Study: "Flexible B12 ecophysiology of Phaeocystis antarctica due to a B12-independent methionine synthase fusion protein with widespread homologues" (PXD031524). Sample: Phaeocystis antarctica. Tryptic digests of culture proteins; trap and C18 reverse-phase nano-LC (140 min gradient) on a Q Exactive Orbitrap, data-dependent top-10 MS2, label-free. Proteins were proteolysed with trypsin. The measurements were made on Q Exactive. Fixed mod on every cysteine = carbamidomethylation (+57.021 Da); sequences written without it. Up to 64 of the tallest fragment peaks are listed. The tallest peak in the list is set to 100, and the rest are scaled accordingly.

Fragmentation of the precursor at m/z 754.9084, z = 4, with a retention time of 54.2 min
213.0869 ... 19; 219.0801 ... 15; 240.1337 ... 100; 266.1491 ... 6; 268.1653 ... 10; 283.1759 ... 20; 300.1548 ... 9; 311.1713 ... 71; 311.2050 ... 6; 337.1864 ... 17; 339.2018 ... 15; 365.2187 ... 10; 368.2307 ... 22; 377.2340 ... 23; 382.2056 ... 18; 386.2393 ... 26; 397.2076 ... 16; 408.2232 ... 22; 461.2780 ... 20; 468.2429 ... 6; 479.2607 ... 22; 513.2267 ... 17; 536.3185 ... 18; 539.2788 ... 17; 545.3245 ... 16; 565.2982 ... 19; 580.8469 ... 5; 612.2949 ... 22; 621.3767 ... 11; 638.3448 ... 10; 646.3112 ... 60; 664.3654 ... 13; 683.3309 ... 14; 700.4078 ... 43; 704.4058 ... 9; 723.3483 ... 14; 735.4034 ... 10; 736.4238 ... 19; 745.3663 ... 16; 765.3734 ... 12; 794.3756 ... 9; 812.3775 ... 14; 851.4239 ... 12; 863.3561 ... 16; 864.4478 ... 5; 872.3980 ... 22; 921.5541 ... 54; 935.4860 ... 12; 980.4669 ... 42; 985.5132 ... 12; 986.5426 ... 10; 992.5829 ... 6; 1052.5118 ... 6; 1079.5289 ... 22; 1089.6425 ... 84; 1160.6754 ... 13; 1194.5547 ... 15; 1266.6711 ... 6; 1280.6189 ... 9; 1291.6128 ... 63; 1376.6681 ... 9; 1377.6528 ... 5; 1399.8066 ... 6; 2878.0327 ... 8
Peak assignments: y4 = 386.2393, y8++ = 377.2340, y10 = 921.5541, y10++ = 461.2780, y11 = 992.5829, y12 = 1089.6425, y12++ = 545.3245, y13 = 1160.6754, y13++ = 580.8469, y16 = 1399.8066, y16++ = 700.4078, b6 = 513.2267, b7 = 612.2949, b8 = 683.3309, b9 = 812.3775, b11 = 980.4669, b15 = 1376.6681, y4-H2O = 368.2307, b9-H2O = 794.3756, internal APA = 240.1337, internal PAP = 266.1491, internal APV = 268.1653, internal VAE = 300.1548, internal APAA = 311.1713, internal APAP = 337.1864, internal PAAV = 339.2018, internal PAPV = 365.2187, internal VAEP = 397.2076, internal PAAAP = 408.2232, internal PAAAPA = 479.2607, internal PAPAAK = 536.3185, internal PAAVAE = 539.2788, internal PAPVAE = 565.2982
Candidates, best first:
  SDAPAAVAEPAPVAEVAAPAAAPAPAPAAKPAAK - 90%
Molecular formula: C135H218N36O42
Theoretical neutral mass: 3015.6029 Da
Error: +0.5 ppm
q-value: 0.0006
From protein: Uncharacterized protein (PANT1444_LOCUS20830, A0A7S0NFV5)
Position in protein: 12-45
Specificity: one end was not made by the enzyme
Stretches of unproven order: S1-A6, P10-A11, P12-E15, V16-A18, P19-A21, P25-A26, P27-K30, P31-K34